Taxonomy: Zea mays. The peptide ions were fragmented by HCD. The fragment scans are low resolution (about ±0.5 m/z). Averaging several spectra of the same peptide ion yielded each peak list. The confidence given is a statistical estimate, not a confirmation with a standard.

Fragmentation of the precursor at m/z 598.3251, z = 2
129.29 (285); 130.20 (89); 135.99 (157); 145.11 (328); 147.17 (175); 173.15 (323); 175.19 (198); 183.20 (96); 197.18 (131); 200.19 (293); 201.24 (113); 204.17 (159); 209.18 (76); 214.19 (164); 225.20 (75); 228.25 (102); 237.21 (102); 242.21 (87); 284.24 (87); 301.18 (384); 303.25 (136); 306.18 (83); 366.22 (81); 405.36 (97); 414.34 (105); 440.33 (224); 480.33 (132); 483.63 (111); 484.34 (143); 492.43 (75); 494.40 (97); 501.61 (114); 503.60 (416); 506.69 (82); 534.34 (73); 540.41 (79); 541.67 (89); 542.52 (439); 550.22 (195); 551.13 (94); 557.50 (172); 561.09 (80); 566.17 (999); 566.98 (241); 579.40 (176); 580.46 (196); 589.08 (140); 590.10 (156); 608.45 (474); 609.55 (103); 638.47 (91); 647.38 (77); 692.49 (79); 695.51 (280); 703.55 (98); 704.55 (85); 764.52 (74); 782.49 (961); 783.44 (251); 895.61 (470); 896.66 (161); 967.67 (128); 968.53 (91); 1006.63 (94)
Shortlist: {"TAQLSSPAHVGK": 0.99}
Modifications: none
Molecular formula: C51H86N16O17
Calculated mass: 1194.6357 Da
Backbone bonds with an ion: 9 of 11
Order not fixed by the main ion series: T1-A2, P7-A8
Peak annotations:
ion	m/z
y1 +K	147.17
y2 +G	204.17
y3 +V	303.25
y4 +H	440.33
y6 +PA	608.45
y7 +S	695.51
y8 +S	782.49
y9 +L	895.61
b2 +TA	173.15
b3 +Q	301.18
b4 +L	414.34
y8-H2O	764.52
y10-NH3	1006.63
b3-NH3	284.24
b5-NH3	484.34
a2	145.11
y6 iso1	609.55
y8 iso1	783.44
y9 iso1	896.66